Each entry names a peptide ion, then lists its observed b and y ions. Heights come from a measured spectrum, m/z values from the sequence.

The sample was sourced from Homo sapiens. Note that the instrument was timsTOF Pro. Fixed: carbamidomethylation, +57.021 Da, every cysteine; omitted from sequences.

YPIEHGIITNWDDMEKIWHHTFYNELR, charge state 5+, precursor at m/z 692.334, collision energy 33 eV
m/z 288.203 I 500 [y2]
m/z 347.680 I 461 [y5²⁺]
m/z 417.246 I 613 [y3]
m/z 421.214 I 283 [y6²⁺]
m/z 503.250 I 335 [b4]
m/z 531.289 I 283 [y4]
m/z 540.267 I 417 [y8²⁺]
m/z 569.798 I 378 [b10²⁺]
m/z 608.797 I 400 [y9²⁺]
m/z 694.352 I 187 [y5]
m/z 697.330 I 283 [b6]
m/z 701.836 I 326 [y10²⁺]
m/z 758.378 I 391 [y11²⁺]
m/z 777.865 I 465 [b13²⁺]
m/z 822.426 I 439 [y12²⁺]
m/z 841.420 I 278 [y6]
m/z 886.947 I 678 [y13²⁺]
m/z 923.499 I 309 [b8]
m/z 942.468 I 1000 [y7]
m/z 952.467 I 535 [y14²⁺]
m/z 1009.981 I 478 [y15²⁺]
m/z 1024.546 I 109 [b9]
m/z 1067.494 I 283 [y16²⁺]
m/z 1079.527 I 200 [y8]
m/z 1138.589 I 278 [b10]
m/z 1160.534 I 278 [y17²⁺]
m/z 1216.586 I 152 [y9]
m/z 1217.555 I 252 [y18²⁺]
m/z 1402.665 I 200 [y10]

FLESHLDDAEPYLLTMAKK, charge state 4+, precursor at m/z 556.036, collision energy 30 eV
m/z 261.160 I 414 [b2]
m/z 346.212 I 331 [y6²⁺]
m/z 346.245 I 692 [y3]
m/z 390.202 I 1000 [b3]
m/z 477.234 I 379 [b4]
m/z 477.285 I 598 [y4]
m/z 479.219 I 479 [b8²⁺]
m/z 578.333 I 361 [y5]
m/z 579.259 I 556 [b10²⁺]
m/z 614.293 I 391 [b5]
m/z 627.786 I 391 [b11²⁺]
m/z 691.417 I 746 [y6]
m/z 709.317 I 556 [b12²⁺]
m/z 727.377 I 355 [b6]
m/z 804.501 I 284 [y7]
m/z 916.467 I 396 [y16²⁺]
m/z 938.445 I 308 [b16²⁺]
m/z 957.431 I 379 [b8]
m/z 967.565 I 53 [y8]
m/z 1028.468 I 402 [b9]
m/z 1157.511 I 314 [b10]
m/z 1264.697 I 343 [y11]

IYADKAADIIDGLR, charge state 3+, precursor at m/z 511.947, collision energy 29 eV
m/z 345.224 I 625 [y3]
m/z 460.251 I 1000 [y4]
m/z 463.219 I 722 [b4]
m/z 536.311 I 614 [y10²⁺]
m/z 573.336 I 290 [y5]
m/z 593.825 I 517 [y11²⁺]
m/z 629.344 I 580 [y12²⁺]
m/z 662.351 I 347 [b6]
m/z 686.420 I 670 [y6]
m/z 710.875 I 847 [y13²⁺]
m/z 733.388 I 347 [b7]
m/z 801.446 I 432 [y7]
m/z 848.415 I 364 [b8]
m/z 872.484 I 585 [y8]
m/z 943.521 I 239 [y9]
m/z 961.499 I 335 [b9]
m/z 1071.616 I 290 [y10]
m/z 1186.643 I 381 [y11]

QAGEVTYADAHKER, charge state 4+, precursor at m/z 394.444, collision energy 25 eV
m/z 285.161 I 1000 [y4²⁺]
m/z 304.162 I 532 [y2]
m/z 320.680 I 583 [y5²⁺]
m/z 378.193 I 370 [y6²⁺]
m/z 386.167 I 606 [b4]
m/z 413.712 I 801 [y7²⁺]
m/z 432.257 I 644 [y3]
m/z 485.235 I 741 [b5]
m/z 495.244 I 879 [y8²⁺]
m/z 545.767 I 287 [y9²⁺]
m/z 569.315 I 394 [y4]
m/z 636.304 I 417 [b12²⁺]
m/z 640.353 I 481 [y5]
m/z 755.379 I 468 [y6]
m/z 826.417 I 111 [y7]
m/z 989.480 I 120 [y8]

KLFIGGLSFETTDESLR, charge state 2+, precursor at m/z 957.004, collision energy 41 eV
m/z 242.186 I 471 [b2]
m/z 502.339 I 587 [b4]
m/z 504.278 I 261 [y4]
m/z 616.382 I 370 [b6]
m/z 720.352 I 268 [y6]
m/z 729.466 I 275 [b7]
m/z 950.443 I 391 [y8]
m/z 963.566 I 362 [b9]
m/z 1097.511 I 1000 [y9]
m/z 1184.543 I 377 [y10]
m/z 1411.670 I 65 [y13]
m/z 1524.754 I 391 [y14]

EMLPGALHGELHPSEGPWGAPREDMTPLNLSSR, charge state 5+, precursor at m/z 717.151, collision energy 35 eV
m/z 576.310 I 809 [y5]
m/z 599.286 I 471 [b6]
m/z 758.383 I 566 [y13²⁺]
m/z 786.447 I 993 [y7]
m/z 822.412 I 1000 [y15²⁺]
m/z 963.978 I 434 [y17²⁺]
m/z 1035.493 I 529 [b10]
m/z 1100.526 I 625 [y20²⁺]
m/z 1149.053 I 662 [y21²⁺]

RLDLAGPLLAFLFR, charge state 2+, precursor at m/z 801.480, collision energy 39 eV
m/z 322.187 I 689 [y2]
m/z 385.219 I 1000 [b3]
m/z 498.303 I 648 [b4]
m/z 582.340 I 359 [y4]
m/z 626.362 I 607 [b6]
m/z 653.377 I 345 [y5]
m/z 766.461 I 303 [y6]
m/z 836.499 I 283 [b8]
m/z 879.545 I 545 [y7]
m/z 949.583 I 138 [b9]
m/z 976.598 I 262 [y8]
m/z 1020.620 I 469 [b10]
m/z 1033.619 I 359 [y9]
m/z 1104.656 I 338 [y10]
m/z 1167.688 I 269 [b11]
m/z 1217.740 I 234 [y11]
m/z 1427.841 I 76 [b13]

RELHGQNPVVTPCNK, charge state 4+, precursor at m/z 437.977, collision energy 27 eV
m/z 259.623 I 177 [y4²⁺]
m/z 261.156 I 120 [y2]
m/z 268.651 I 163 [b4²⁺]
m/z 286.151 I 61 [b2]
m/z 297.161 I 12 [b5²⁺]
m/z 361.191 I 290 [b6²⁺]
m/z 399.235 I 131 [b3]
m/z 409.215 I 127 [y7²⁺]
m/z 418.212 I 1000 [b7²⁺]
m/z 421.186 I 177 [y3]
m/z 457.742 I 147 [y8²⁺]
m/z 466.738 I 230 [b8²⁺]
m/z 516.273 I 99 [b9²⁺]
m/z 518.239 I 562 [y4]
m/z 536.294 I 239 [b4]
m/z 593.315 I 437 [b5]
m/z 619.287 I 237 [y5]
m/z 718.355 I 102 [y6]
m/z 721.374 I 131 [b6]
m/z 835.417 I 201 [b7]
m/z 1031.538 I 80 [b9]

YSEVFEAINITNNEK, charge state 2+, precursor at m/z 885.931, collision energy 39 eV
m/z 380.145 I 351 [b3]
m/z 390.198 I 262 [y3]
m/z 479.214 I 378 [b4]
m/z 504.241 I 1000 [y4]
m/z 605.289 I 897 [y5]
m/z 626.282 I 201 [b5]
m/z 718.373 I 425 [y6]
m/z 755.325 I 257 [b6]
m/z 826.362 I 318 [b7]
m/z 832.416 I 617 [y7]
m/z 939.446 I 243 [b8]
m/z 945.500 I 748 [y8]
m/z 1016.537 I 327 [y9]
m/z 1053.489 I 220 [b9]
m/z 1145.580 I 206 [y10]
m/z 1166.573 I 220 [b10]
m/z 1292.648 I 262 [y11]
m/z 1391.717 I 266 [y12]

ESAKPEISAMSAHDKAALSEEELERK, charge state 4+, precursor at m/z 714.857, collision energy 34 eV
m/z 545.341 I 431 [y4]
m/z 642.309 I 521 [b6]
m/z 674.383 I 354 [y5]
m/z 759.394 I 569 [y13²⁺]
m/z 803.426 I 375 [y6]
m/z 827.399 I 653 [b16²⁺]
m/z 827.923 I 549 [y14²⁺]
m/z 862.917 I 1000 [b17²⁺]
m/z 863.442 I 132 [y15²⁺]
m/z 906.958 I 576 [y16²⁺]
m/z 932.468 I 375 [y7]
m/z 972.478 I 375 [y17²⁺]
m/z 1019.500 I 257 [y8]
m/z 1108.055 I 389 [y20²⁺]
m/z 1203.622 I 340 [y10]

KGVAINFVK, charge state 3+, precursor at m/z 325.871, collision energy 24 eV
m/z 246.181 I 1000 [y2]
m/z 285.192 I 704 [b3]
m/z 356.229 I 949 [b4]
m/z 393.250 I 720 [y3]
m/z 507.293 I 271 [y4]
m/z 583.356 I 432 [b6]
m/z 620.377 I 585 [y5]

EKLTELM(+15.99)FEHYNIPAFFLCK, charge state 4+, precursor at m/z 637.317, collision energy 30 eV
m/z 307.143 I 283 [y2]
m/z 357.686 I 939 [y5²⁺]
m/z 420.228 I 556 [y3]
m/z 441.731 I 1000 [y7²⁺]
m/z 567.296 I 707 [y4]
m/z 714.364 I 838 [y5]
m/z 719.340 I 565 [b11²⁺]
m/z 776.361 I 616 [b12²⁺]
m/z 785.401 I 970 [y6]
m/z 832.903 I 748 [b13²⁺]
m/z 882.454 I 929 [y7]
m/z 916.948 I 748 [b15²⁺]

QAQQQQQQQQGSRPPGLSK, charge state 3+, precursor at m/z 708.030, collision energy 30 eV
m/z 328.162 I 297 [b3]
m/z 421.248 I 330 [y8²⁺]
m/z 449.759 I 584 [y9²⁺]
m/z 456.220 I 362 [b4]
m/z 501.303 I 519 [y5]
m/z 513.788 I 465 [y10²⁺]
m/z 577.817 I 449 [y11²⁺]
m/z 584.279 I 384 [b5]
m/z 598.356 I 406 [y6]
m/z 641.847 I 476 [y12²⁺]
m/z 705.876 I 1000 [y13²⁺]
m/z 712.337 I 308 [b6]
m/z 754.457 I 270 [y7]
m/z 762.867 I 487 [b13²⁺]
m/z 769.905 I 508 [y14²⁺]
m/z 833.935 I 724 [y15²⁺]
m/z 840.396 I 789 [b7]
m/z 897.964 I 243 [y16²⁺]
m/z 898.510 I 330 [y9]
m/z 961.993 I 378 [y17²⁺]
m/z 968.454 I 292 [b8]

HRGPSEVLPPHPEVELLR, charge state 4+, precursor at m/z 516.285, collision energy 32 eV
m/z 268.140 I 397 [b5²⁺]
m/z 294.167 I 343 [b2]
m/z 332.662 I 456 [b6²⁺]
m/z 351.189 I 381 [b3]
m/z 382.196 I 937 [b7²⁺]
m/z 401.287 I 46 [y3]
m/z 428.250 I 339 [y7²⁺]
m/z 438.738 I 515 [b8²⁺]
m/z 487.264 I 293 [b9²⁺]
m/z 496.780 I 314 [y8²⁺]
m/z 530.330 I 427 [y4]
m/z 535.274 I 272 [b5]
m/z 545.306 I 498 [y9²⁺]
m/z 593.833 I 531 [y10²⁺]
m/z 629.398 I 213 [y5]
m/z 650.375 I 305 [y11²⁺]
m/z 664.316 I 1000 [b6]
m/z 717.368 I 84 [b13²⁺]
m/z 758.441 I 753 [y6]
m/z 763.385 I 510 [b7]
m/z 764.430 I 251 [y13²⁺]
m/z 831.423 I 381 [b15²⁺]
m/z 855.493 I 841 [y7]
m/z 856.473 I 193 [y15²⁺]
m/z 876.469 I 226 [b8]
m/z 992.552 I 536 [y8]
m/z 1089.605 I 50 [y9]
m/z 1186.658 I 96 [y10]